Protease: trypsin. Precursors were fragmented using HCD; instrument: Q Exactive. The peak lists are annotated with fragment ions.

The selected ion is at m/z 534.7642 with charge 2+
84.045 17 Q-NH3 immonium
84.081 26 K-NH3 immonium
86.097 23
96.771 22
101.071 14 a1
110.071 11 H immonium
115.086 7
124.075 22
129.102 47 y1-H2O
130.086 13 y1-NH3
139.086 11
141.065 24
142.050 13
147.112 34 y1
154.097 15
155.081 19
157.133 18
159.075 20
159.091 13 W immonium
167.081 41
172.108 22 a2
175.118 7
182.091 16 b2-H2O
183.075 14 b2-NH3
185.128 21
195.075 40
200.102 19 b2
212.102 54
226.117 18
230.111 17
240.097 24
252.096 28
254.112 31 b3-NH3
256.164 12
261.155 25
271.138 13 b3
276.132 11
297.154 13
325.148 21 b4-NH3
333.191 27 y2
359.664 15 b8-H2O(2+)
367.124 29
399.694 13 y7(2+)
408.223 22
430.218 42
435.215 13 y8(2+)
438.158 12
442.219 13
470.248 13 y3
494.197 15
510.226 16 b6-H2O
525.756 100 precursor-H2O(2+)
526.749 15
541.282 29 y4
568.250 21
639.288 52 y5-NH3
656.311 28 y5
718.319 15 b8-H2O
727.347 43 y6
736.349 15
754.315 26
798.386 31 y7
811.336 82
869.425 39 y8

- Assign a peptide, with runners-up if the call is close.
  QAAAADAHWK
Confidence in the match: confident

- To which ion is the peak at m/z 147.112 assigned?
  m/z 147.112, ion y1, the last residue (K), charge 1+.

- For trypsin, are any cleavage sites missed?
  Missed sites: 0.

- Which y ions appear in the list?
  y1, y2, y3, y4, y5, y6, y7 and y8.